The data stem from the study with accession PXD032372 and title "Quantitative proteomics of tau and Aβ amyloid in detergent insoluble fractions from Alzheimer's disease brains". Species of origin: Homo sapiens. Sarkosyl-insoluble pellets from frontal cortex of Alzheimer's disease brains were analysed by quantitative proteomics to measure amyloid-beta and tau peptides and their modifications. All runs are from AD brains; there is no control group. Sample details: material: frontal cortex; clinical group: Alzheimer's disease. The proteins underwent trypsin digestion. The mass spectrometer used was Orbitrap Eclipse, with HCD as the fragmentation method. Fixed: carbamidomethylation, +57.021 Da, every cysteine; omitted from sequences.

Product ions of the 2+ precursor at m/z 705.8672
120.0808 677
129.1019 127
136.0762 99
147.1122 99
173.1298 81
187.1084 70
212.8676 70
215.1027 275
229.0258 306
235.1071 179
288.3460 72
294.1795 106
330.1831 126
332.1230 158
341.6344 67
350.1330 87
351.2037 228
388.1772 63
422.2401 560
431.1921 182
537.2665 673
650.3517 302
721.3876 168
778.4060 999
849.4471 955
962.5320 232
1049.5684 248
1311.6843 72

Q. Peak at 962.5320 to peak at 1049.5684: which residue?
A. Gap of 87.0364 observed, consistent with residue mass 87.0320 for serine (S).

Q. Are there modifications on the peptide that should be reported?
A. Yes. The peptide carries the following: deamidation on N10.

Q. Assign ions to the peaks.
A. {"147.1122": "y1 +K", "294.1795": "y2 +F", "351.2037": "y3 +G", "422.2401": "y4 +A", "537.2665": "y5 +N(+0.98)", "650.3517": "y6 +L", "721.3876": "y7 +A", "778.4060": "y8 +G", "849.4471": "y9 +A", "962.5320": "y10 +L", "1049.5684": "y11 +S", "215.1027": "b2 +VD", "129.1019": "y1-H2O", "431.1921": "b4-H2O", "187.1084": "a2", "235.1071": "int. FS", "332.1230": "int. DFS-H2O", "350.1330": "int. DFS", "120.0808": "Imm-F"}

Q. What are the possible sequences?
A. VDFSLAGALN(+0.98)AGFK [99%]

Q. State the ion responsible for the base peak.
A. The peak at m/z 778.4060 is assigned to y8, which represents the last 8 residues (GALNAGFK), charge 1+.

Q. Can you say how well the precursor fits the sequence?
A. Since the calculated m/z is 705.8668, the error works out to +0.5 ppm.

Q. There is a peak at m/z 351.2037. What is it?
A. The ion at m/z 351.2037 is y3, corresponding to the last 3 residues (GFK), charge 1+.

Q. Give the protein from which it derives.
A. Glial fibrillary acidic protein (GFAP, P14136), residues 50 to 63.